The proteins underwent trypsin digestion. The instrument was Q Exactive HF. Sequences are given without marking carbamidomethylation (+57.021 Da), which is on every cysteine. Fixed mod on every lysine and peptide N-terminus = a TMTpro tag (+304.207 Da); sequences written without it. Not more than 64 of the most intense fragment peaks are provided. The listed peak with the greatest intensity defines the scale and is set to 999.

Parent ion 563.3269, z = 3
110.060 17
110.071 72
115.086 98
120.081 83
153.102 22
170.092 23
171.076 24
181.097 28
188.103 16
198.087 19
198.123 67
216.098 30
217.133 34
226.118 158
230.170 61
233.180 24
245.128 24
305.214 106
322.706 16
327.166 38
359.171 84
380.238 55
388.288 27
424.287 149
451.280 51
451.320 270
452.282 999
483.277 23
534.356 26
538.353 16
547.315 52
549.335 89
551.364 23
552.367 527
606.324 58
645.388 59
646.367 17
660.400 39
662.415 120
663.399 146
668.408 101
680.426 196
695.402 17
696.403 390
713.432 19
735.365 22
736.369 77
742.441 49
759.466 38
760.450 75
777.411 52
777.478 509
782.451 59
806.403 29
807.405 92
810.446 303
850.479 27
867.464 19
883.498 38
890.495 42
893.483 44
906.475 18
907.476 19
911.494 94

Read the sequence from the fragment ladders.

Precursor: m/z 563.3269; charge: 3+; neutral mass: 1686.959 Da.

y ions in order from the C-terminus, measured from water plus a proton (19.018):
y1 451.320: +432.302 = K(+304.21)
y2 552.367: +101.047 = T
y3 680.426: +128.059 = Q
y4 777.478: +97.052 = P
Final y -> MH+: 910.49 = residues not identified by this step

b series, N-terminal residue first, counted from a proton (1.007):
b1 452.282: +451.275 = F with the terminal +304.21
b2 549.335: +97.053 = P
b3 696.403: +147.068 = F
b4 810.446: +114.043 = N
b5 911.494: +101.048 = T

The peptide in the match is FPFNTPQTK, at 1686.959 Da by calculation.

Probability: 99%
Annotation:
y1 451.32
y2 552.37
y3 680.43
y4 777.48
b1 452.28
b2 549.34
b3 696.40
b4 810.45
b5 911.49
y2-H2O 534.36
y3-H2O 662.42
y3-NH3 663.40
y4-H2O 759.47
y4-NH3 760.45
y4-H2O 2+ 380.24
b5-H2O 893.48
a1 424.29
a3 668.41
a4 782.45
a5 883.50
int. NT-CO 188.10
int. NT-H2O 198.09
int. PQ-CO 198.12
int. NT 216.10
int. PF-CO 217.13
int. PQ 226.12
int. PF 245.13
int. TPQ 327.17
int. PFN 359.17
Imm-F 120.08
cleaved tag 305.21